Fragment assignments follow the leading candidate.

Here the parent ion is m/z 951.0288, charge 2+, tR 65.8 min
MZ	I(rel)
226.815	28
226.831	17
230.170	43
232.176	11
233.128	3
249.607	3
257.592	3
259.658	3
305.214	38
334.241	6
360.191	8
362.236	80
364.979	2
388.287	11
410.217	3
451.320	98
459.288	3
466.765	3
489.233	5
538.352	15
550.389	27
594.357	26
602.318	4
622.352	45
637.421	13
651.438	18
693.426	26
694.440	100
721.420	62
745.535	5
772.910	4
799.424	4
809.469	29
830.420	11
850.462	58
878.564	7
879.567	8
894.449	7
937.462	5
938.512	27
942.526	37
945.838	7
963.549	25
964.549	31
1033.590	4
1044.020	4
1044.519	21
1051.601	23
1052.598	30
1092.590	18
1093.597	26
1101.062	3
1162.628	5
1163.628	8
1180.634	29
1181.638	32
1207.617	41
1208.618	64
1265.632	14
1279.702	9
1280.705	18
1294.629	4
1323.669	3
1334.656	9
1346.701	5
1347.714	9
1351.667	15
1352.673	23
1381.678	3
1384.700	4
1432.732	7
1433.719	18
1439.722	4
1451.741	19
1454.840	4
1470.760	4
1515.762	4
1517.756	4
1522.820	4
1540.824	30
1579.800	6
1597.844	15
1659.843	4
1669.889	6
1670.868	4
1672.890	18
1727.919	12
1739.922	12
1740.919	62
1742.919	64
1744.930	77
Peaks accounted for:
694.440 y4
451.320 y1
362.236 b1
721.420 b4
850.462 b5
622.352 b3
1207.617 b8
305.214 tag ion
1181.638 y8 13C
1052.598 y7 13C
1180.634 y8
809.469 y5
550.389 y2
938.512 y6
594.357 a3
693.426 a4
963.549 b6
1352.673 b10 13C
1051.601 y7
1092.590 b7
1351.667 b10
637.421 y3
1279.702 y9
1163.628 y8-H2O 13C
360.191 internal PYV
1432.732 b11-H2O
334.241 a1
1162.628 y8-H2O
489.233 internal PYVE
602.318 internal PYVEL
1033.590 y7-H2O
1323.669 a10
459.288 b2
Likeliest peptide: [TMTpro]-GPYVELEDGSVK[TMTpro] (firm)
Calculated mass: 1900.0439 Da | Cleavages seen: 11 of 11 | Organism: Bdellovibrio bacteriovorus | Measured neutral mass: 1900.043 Da

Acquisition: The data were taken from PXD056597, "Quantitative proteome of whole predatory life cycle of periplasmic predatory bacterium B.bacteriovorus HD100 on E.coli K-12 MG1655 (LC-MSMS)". Taxonomy: Bdellovibrio bacteriovorus HD100. Cell pellets boiled in SDS/DTT, SP3 cleanup, trypsin digestion, TMTpro 18-plex labelling with pooled reference, high-pH reversed-phase prefractionation into 9 pools, nano-LC C18 DDA on Orbitrap with HCD. The sample: strain: HD100 and K-12 MG1655; material: cell pellet; genotype: wild type; medium: Ca/HEPES buffer. Proteins were digested with trypsin. Acquisition instrument: Orbitrap Fusion Lumos.